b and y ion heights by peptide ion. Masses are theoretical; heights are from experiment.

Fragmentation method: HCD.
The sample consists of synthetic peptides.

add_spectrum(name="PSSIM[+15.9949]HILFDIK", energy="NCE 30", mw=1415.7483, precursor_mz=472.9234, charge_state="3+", mz_array=[260.20, 147.11, 635.38, 579.29, 669.30, 391.70, 660.36, 335.15, 448.24, 522.29, 748.46, 185.09, 885.52, 616.84, 375.22, 782.39, 516.78, 532.24, 385.21, 443.26, 895.47, 272.12, 521.77, 1032.55, 1157.57, 573.32], intensity_array=[100, 44, 37, 34, 27, 25, 24, 21, 14, 13, 13, 12, 11, 9, 7, 7, 5, 5, 4, 4, 4, 3, 3, 3, 3, 1], ann=["y2", "y1", "y5", "b10²⁺", "b6", "b7²⁺", "y11²⁺", "b6²⁺", "b8²⁺", "y4", "y6", "b2", "y7", "y10²⁺", "y3", "b7", "y8²⁺", "b5", "b4", "y7²⁺", "b8", "b3", "b9²⁺", "y8", "b10", "y9²⁺"])

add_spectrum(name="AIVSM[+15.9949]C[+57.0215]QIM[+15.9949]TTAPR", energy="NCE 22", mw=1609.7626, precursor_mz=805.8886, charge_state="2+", mz_array=[664.29, 713.83, 272.17, 805.42, 343.21, 1327.58, 692.34, 1093.51, 545.30, 185.13, 620.78, 1339.61, 284.20, 444.26, 919.44, 933.48, 1240.55, 1066.47, 1268.57, 518.26, 1426.65, 371.23, 547.26, 678.29, 1167.52, 175.12, 770.37], intensity_array=[100, 92, 83, 48, 43, 43, 38, 37, 30, 27, 22, 21, 18, 16, 16, 15, 15, 14, 12, 9, 8, 7, 6, 6, 5, 4, 3], ann=["y11²⁺", "y12²⁺", "y2", "y7", "y3", "y11", "y6", "y9", "y5", "b2", "y10²⁺", "b12", "b3", "y4", "b8", "y8", "y10", "b9", "b11", "b5", "y12", "b4", "y9²⁺", "b6", "b10", "y1", "y13²⁺"])

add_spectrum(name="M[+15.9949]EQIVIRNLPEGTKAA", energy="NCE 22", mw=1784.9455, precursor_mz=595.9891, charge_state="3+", mz_array=[673.35, 557.31, 337.18, 634.87, 755.44, 500.77, 691.41, 585.34, 277.09, 405.14, 528.79, 518.23, 617.30, 819.96, 1113.61], intensity_array=[100, 92, 54, 54, 54, 46, 46, 38, 31, 23, 23, 15, 8, 8, 8], ann=["y7", "b9²⁺", "y7²⁺", "y12²⁺", "y14²⁺", "b8²⁺", "y13²⁺", "y11²⁺", "b2", "b3", "y10²⁺", "b4", "b5", "y15²⁺", "b9"])

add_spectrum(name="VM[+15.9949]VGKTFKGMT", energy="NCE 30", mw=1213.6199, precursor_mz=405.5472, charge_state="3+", mz_array=[120.07, 247.11, 558.28, 484.77, 684.34, 869.45, 436.22, 583.29, 435.23, 406.72, 251.11, 346.18, 482.77, 812.43, 342.67, 403.20, 548.29, 968.52, 316.68, 454.26], intensity_array=[100, 76, 54, 41, 32, 32, 29, 27, 24, 13, 11, 8, 7, 7, 5, 5, 3, 3, 2, 2], ann=["y1", "b2", "y10²⁺", "y9²⁺", "y6", "y8", "y4", "y5", "y8²⁺", "y7²⁺", "y2", "b3", "b9²⁺", "y7", "y6²⁺", "b4", "b10²⁺", "y9", "b6²⁺", "b8²⁺"])

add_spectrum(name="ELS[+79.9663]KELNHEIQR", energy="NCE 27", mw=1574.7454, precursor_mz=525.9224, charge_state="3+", mz_array=[545.30, 341.69, 416.26, 583.82, 519.77, 455.25, 398.71, 667.32, 682.36, 303.18, 796.41, 175.12, 243.13], intensity_array=[100, 85, 82, 42, 33, 27, 23, 21, 20, 17, 17, 14, 7], ann=["y4", "y5²⁺", "y3", "y9²⁺", "y8²⁺", "y7²⁺", "y6²⁺", "y10²⁺", "y5", "y2", "y6", "y1", "b2"])

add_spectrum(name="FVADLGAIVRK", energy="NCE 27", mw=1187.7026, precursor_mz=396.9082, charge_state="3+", mz_array=[471.79, 643.42, 378.76, 521.32, 515.37, 402.28, 436.27, 586.40, 247.14, 756.51, 322.22, 871.54, 258.19, 303.21, 433.21, 293.71, 147.11, 603.31, 942.57, 318.18], intensity_array=[100, 55, 43, 25, 21, 20, 18, 16, 15, 11, 10, 7, 4, 4, 4, 3, 2, 2, 2, 1], ann=["y9²⁺", "y6", "y7²⁺", "y10²⁺", "y4", "y3", "y8²⁺", "y5", "b2", "y7", "y6²⁺", "y8", "y4²⁺", "y2", "b4", "y5²⁺", "y1", "b6", "y9", "b3"])

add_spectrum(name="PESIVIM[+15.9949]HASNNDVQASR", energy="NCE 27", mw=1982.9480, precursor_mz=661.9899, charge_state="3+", mz_array=[879.43, 227.10, 779.38, 943.95, 990.46, 729.84, 314.13, 497.75, 599.78, 673.30, 462.24, 560.32, 835.92, 903.43, 1061.50, 427.22, 461.25, 526.29, 675.34, 712.83, 789.38, 1198.56, 333.19], intensity_array=[100, 46, 38, 33, 33, 25, 17, 17, 17, 17, 12, 12, 12, 12, 12, 8, 8, 8, 8, 8, 8, 8, 4], ann=["y16²⁺", "b2", "y14²⁺", "y17²⁺", "y9", "y13²⁺", "b3", "b9²⁺", "y11²⁺", "y12²⁺", "b8²⁺", "y5", "y15²⁺", "y8", "y10", "b4", "y4", "b5", "y6", "b13²⁺", "y7", "y11", "y3"])

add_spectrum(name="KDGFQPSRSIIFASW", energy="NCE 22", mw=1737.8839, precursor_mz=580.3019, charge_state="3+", mz_array=[767.90, 724.39, 205.10, 292.13, 688.87, 615.34, 558.79, 363.17, 510.23, 576.28], intensity_array=[100, 81, 53, 46, 24, 21, 5, 3, 2, 1], ann=["b14²⁺", "b13²⁺", "y1", "y2", "b12²⁺", "b11²⁺", "b10²⁺", "y3", "y4", "b5"])

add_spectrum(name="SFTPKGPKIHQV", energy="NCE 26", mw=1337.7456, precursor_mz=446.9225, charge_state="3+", mz_array=[552.83, 502.31, 235.11, 547.31, 453.78, 626.36, 778.46, 246.14, 611.34, 336.16, 383.20, 118.09, 496.29, 721.44, 906.55, 389.73], intensity_array=[100, 45, 23, 13, 10, 10, 8, 6, 5, 4, 3, 2, 2, 2, 2, 1], ann=["y10²⁺", "y9²⁺", "b2", "b10²⁺", "y8²⁺", "y11²⁺", "y7", "y2", "b11²⁺", "b3", "y3", "y1", "y4", "y6", "y8", "y7²⁺"])

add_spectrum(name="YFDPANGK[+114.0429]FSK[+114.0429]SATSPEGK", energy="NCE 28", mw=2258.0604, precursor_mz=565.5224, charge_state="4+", mz_array=[776.38, 611.97, 618.31, 430.23, 426.17, 689.35, 517.26, 650.32, 311.14, 626.81, 833.41, 204.13, 553.28, 917.46, 509.76, 594.26, 868.93, 523.22, 747.88, 147.11, 699.34, 215.62, 708.30, 517.93, 1048.51, 333.18, 495.24, 498.92, 1018.52, 1105.55, 1252.62, 259.13, 504.23, 555.94], intensity_array=[100, 97, 87, 67, 51, 48, 47, 43, 40, 36, 35, 31, 27, 25, 16, 16, 16, 13, 13, 12, 12, 10, 8, 5, 5, 4, 4, 4, 4, 4, 4, 3, 3, 3], ann=["y8", "y16³⁺", "y6", "y4", "b3", "y7", "y5", "y17³⁺", "b2", "y11²⁺", "y14²⁺", "y2", "y10²⁺", "y16²⁺", "y9²⁺", "b5", "y15²⁺", "b4", "y12²⁺", "y1", "y18³⁺", "y4²⁺", "b6", "y13³⁺", "y18²⁺", "y3", "b11³⁺", "y12³⁺", "y9", "y10", "y11", "y5²⁺", "b8²⁺", "y14³⁺"])